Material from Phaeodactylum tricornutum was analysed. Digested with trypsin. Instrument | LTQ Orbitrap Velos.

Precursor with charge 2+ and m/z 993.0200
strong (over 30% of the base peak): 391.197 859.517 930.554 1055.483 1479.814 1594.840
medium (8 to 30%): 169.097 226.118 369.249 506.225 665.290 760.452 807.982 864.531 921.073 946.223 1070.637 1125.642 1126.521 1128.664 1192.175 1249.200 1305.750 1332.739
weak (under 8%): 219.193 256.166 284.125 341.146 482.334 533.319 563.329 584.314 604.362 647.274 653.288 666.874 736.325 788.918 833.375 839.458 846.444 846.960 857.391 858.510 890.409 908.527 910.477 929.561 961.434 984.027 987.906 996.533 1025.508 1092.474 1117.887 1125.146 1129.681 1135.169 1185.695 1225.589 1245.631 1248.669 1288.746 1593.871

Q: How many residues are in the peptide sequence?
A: 17 residues long.

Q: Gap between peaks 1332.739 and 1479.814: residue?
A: Observed 147.075, residue mass 147.068, matched to phenylalanine (F).

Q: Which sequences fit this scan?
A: (itraq8)-DLAGVVAPTGFFDPAGF [99%]

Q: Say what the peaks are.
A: 169.097 [internal-AP] | 226.118 [internal-PAG] | 256.166 [internal-GVV] | 284.125 [internal-DPA] | 341.146 [internal-DPAG] | 391.197 [y4] | 506.225 [y5] | 533.319 [b2] | 604.362 [b3] | 653.288 [y6] | 665.290 [internal-PTGFFD] | 760.452 [b5] | 857.391 [y8] | 859.517 [b6] | 930.554 [b7] | 984.027 [precursor-H2O^2] | 1055.483 [y10] | 1126.521 [y11] | 1128.664 [b9] | 1225.589 [y12] | 1332.739 [b11] | 1479.814 [b12] | 1594.840 [b13]

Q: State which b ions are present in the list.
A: b2, b3, b5, b6, b7, b9, b11, b12 and b13.

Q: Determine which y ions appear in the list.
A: y4, y5, y6, y8, y10, y11 and y12.

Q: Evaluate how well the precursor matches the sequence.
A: Expected m/z 993.0197; deviation +0.3 ppm.